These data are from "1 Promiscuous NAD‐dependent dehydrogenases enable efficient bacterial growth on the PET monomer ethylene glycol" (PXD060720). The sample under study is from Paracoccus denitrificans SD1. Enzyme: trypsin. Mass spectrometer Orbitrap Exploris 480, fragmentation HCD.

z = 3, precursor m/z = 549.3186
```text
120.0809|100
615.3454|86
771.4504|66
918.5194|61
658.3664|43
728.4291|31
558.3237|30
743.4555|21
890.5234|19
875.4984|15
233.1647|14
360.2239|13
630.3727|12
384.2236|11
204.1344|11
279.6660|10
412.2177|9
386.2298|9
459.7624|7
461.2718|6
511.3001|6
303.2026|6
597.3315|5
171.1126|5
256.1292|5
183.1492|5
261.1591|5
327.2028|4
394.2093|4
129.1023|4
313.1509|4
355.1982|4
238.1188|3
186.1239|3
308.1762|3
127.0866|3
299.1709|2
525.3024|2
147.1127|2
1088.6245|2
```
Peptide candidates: {"RPLGSFLFLGPTGVGK": "70%", "RPIGSFLFLGPTGVGK": "30%"}
The I/L forms fit the peaks equally well.
Observed mass: 1644.934 Da
Fragment matches, assuming the first:
  120.08 immonium F
  615.35 y7
  771.45 b7
  918.52 b8
  658.37 b6
  728.43 y8
  558.32 y6
  743.46 a7
  890.52 a8
  875.50 y9
  233.16 int FL-CO
  360.22 y4
  630.37 a6
  204.13 y2
  279.67 y6^2+
  412.22 int PTGVG
  386.23 b7^2+
  459.76 b8^2+
  461.27 y5
  511.30 b5
  303.20 y3
  597.33 y7-H2O
  171.11 int LG
  256.13 int GPT
  261.16 int FL
  129.10 y1-H2O
  313.15 int GPTG
  355.20 int PLGS
  238.12 int GPT-H2O
  186.12 y2-H2O
  308.18 y7^2+
  299.17 y7-H2O^2+
  147.11 y1
  1088.62 b10